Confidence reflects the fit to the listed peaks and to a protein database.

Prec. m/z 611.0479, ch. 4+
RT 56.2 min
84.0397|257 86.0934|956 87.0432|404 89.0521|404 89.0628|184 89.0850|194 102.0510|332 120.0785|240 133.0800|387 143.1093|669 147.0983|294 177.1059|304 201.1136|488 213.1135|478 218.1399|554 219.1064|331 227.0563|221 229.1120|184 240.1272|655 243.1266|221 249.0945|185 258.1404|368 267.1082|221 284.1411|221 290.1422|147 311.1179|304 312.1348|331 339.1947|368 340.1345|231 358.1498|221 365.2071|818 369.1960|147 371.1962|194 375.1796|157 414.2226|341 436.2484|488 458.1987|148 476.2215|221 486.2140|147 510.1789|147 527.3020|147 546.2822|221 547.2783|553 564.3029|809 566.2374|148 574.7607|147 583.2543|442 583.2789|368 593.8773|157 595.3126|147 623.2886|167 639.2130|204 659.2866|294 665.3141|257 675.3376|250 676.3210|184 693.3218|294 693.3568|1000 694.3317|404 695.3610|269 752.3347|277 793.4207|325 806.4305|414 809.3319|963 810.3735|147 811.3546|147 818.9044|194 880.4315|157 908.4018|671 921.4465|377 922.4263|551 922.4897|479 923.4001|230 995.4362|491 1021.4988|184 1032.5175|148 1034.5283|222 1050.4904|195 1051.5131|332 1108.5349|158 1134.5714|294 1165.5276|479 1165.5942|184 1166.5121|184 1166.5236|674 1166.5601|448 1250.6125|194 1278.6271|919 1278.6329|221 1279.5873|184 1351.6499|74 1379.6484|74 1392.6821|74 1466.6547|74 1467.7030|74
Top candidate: (cam)-LSVGIEHEQDLLEDLEQAFAK
Assignment confidence: doubtful
Measured neutral mass: 2440.162 Da
Annotated peaks: y6 (693.3568); Imm-L/I (86.0934); y3 (365.2071); y5 (564.3029); b10 M+1 (1166.5236); b2-H2O (240.1272); y5-NH3 (547.2783); y4 (436.2484); b10 (1165.5276); y7 (806.4305); y8 (921.4465); b10++ (583.2789); b2 (258.1404); b3-H2O (339.1947); b4 (414.2226); b7 (793.4207); y6-H2O (675.3376); Imm-F (120.0785); b11 (1278.6329); y9 (1050.4904); a11 (1250.6125); y6-NH3 (676.3210); b9-H2O (1032.5175); EQDL internal (486.2140); b5 (527.3020); b10-NH3++ (574.7607)

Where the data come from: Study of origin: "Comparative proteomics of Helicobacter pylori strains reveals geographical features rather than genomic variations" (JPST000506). Recorded for this sample: organism: Helicobacter pylori. The protease used was trypsin.